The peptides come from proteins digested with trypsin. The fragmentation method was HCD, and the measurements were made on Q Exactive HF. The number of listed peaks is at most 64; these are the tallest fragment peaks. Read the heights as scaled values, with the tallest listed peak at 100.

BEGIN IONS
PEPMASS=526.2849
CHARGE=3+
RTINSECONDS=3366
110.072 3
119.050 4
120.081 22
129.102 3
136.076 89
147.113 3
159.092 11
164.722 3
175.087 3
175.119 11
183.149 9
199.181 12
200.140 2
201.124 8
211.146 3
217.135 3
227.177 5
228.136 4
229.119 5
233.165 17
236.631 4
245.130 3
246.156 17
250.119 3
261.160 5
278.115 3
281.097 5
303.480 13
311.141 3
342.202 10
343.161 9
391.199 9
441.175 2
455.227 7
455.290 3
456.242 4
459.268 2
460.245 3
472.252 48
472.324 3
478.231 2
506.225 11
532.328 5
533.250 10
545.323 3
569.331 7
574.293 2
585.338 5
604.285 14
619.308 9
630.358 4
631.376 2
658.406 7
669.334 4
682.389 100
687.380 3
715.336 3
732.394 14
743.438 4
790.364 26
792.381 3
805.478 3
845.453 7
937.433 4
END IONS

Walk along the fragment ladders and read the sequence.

Since the precursor at m/z 526.2849 has charge 3+, its neutral mass is 1575.833 Da.

y ions in order from the C-terminus, measured from water plus a proton (19.018):
y1 175.119: +156.101 = R
y2 246.156: +71.037 = A
y4 472.252: +226.096 = a gap that could be E + P
y5 585.338: +113.086 = L/I
y6 682.389: +97.051 = P
y7 845.453: +163.064 = Y
From the end of the y ladder to the whole peptide (MH+): 731.39 = unidentified residues

The b-ion series, read from the N-terminus, with a start of 1.007 (one proton):
b2 227.177: +226.170 = tentatively L/I + L/I
b3 342.202: +115.025 = D
b4 455.290: +113.088 = L/I
b5 569.331: +114.041 = N
b6 732.394: +163.063 = Y

Combined: (226.170 Da)DLNYYPL(226.096 Da)AR. These steps give only the mass of each gap. Read L as L or I.

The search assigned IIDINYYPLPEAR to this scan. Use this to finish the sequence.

226.170 Da is II, whose residues add up to 226.168.
226.096 Da is PE, whose residues add up to 226.095.
The peptide's calculated mass is 1575.830 Da.

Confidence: 99%
Assignments: 682.389: y6 | 136.076: Y immonium | 472.252: y4 | 246.156: y2 | 732.394: b6 | 199.181: a2 | 175.119: y1 | 506.225: int. DINY | 342.202: b3 | 183.149: int. PL-28 | 343.161: int. DIN | 391.199: int. INY | 201.124: int. ID-28 | 455.227: y4-17 | 845.453: y7 | 569.331: b5 | 585.338: y5 | 229.119: int. ID | 227.177: b2 | 228.136: int. IN | 236.631: y4^2 | 250.119: int. NY-28 | 278.115: int. NY | 211.146: int. PL | 455.290: b4 | 441.175: int. NYY | 200.140: int. IN-28